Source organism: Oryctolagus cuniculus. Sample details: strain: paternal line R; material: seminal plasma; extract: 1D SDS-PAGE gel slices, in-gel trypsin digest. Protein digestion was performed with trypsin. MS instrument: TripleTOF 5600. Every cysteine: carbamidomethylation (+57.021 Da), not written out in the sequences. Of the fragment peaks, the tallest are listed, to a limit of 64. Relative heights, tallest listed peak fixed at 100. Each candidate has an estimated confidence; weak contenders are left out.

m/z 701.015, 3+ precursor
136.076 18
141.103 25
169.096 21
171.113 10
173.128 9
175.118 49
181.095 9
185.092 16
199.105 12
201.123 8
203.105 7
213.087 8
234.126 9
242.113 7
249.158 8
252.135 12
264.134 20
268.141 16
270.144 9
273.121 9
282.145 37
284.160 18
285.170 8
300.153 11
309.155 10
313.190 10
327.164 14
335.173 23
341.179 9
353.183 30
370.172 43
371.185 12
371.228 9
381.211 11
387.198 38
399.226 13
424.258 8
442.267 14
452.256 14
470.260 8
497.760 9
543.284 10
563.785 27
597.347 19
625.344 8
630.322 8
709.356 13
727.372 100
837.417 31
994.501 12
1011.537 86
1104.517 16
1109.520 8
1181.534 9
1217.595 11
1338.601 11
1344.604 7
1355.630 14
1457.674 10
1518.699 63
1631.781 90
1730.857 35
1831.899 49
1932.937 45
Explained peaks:
| m/z | ion |
|---|---|
| 175.118 | y(1) |
| 387.198 | y(3) |
| 543.284 | y(5) |
| 630.322 | y(6) |
| 727.372 | y(7) |
| 1011.537 | y(9) |
| 563.785 | y(10)++ |
| 1355.630 | y(12) |
| 1518.699 | y(13) |
| 1631.781 | y(14) |
| 1730.857 | y(15) |
| 1831.899 | y(16) |
| 1932.937 | y(17) |
| 169.096 | b(2) |
| 270.144 | b(3) |
| 371.185 | b(4) |
| 470.260 | b(5) |
| 273.121 | y(2)-NH3 |
| 370.172 | y(3)-NH3 |
| 709.356 | y(7)-H2O |
| 994.501 | y(9)-NH3 |
| 497.760 | y(9)-NH3++ |
| 1109.520 | y(10)-NH3 |
| 1338.601 | y(12)-NH3 |
| 252.135 | b(3)-H2O |
| 353.183 | b(4)-H2O |
| 452.256 | b(5)-H2O |
| 141.103 | a(2) |
| 442.267 | a(5) |
| 171.113 | PT-CO internal |
| 173.128 | TV-CO internal |
| 181.095 | PT-H2O internal |
| 185.092 | PS internal |
| 199.105 | PT internal |
| 201.123 | TV internal |
| 213.087 | PD internal |
| 242.113 | PSG internal |
| 282.145 | PTT-H2O internal |
| 300.153 | PTT internal |
| 341.179 | PSGV internal |
| 399.226 | PTTV internal |
| 136.076 | imm Y |
Plausible peptides:
1. APTTVIYNDDQRPSGVPDR	99%
PTMs: none
Matched intensity: 79%
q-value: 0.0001
Measured neutral mass: 2100.023 Da